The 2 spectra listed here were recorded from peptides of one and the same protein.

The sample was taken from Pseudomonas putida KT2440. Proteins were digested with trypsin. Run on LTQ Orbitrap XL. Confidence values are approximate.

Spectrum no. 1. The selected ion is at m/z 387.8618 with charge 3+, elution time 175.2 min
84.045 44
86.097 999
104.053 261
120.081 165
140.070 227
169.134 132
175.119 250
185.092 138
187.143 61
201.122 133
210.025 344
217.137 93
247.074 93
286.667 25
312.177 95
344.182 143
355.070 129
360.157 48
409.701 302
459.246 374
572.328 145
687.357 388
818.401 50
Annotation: y1 +R at 175.119; y2 +H at 312.177; y3 +F at 459.246; y4 +I at 572.328; y4++ at 286.667; y5 +D at 687.357; y6 +M at 818.401; y6++ at 409.701; b3 +ETL at 344.182; MD internal at 247.074; LMD internal at 360.157; immonium E-H2O at 84.045; immonium L/I at 86.097; immonium M at 104.053; immonium F at 120.081
Match: ETLMDIFHR (0.99)

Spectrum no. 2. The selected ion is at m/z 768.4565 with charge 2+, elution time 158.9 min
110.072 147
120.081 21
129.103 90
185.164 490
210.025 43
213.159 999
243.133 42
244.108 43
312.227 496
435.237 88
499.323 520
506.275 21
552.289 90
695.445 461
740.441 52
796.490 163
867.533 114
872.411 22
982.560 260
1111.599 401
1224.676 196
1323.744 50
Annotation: y5 at 499.323; y7 +PV at 695.445; y8 +T at 796.490; y9 +A at 867.533; y10 +D at 982.560; y11 +E at 1111.599; y12 +I at 1224.676; y13 +V at 1323.744; b2 +LV at 213.159; b3 +V at 312.227; y1-H2O at 129.103; a2 at 185.164; IE internal at 243.133
Match: LVVIEDATPVPALAK (0.99)

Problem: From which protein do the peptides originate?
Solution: Glycosyl transferase, group 2 family protein (PP_1793, Q88LY3).

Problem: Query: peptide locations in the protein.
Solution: ETLMDIFHR (38-46), LVVIEDATPVPALAK (330-344).

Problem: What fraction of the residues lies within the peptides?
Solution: They cover 24 of 862 residues (3%).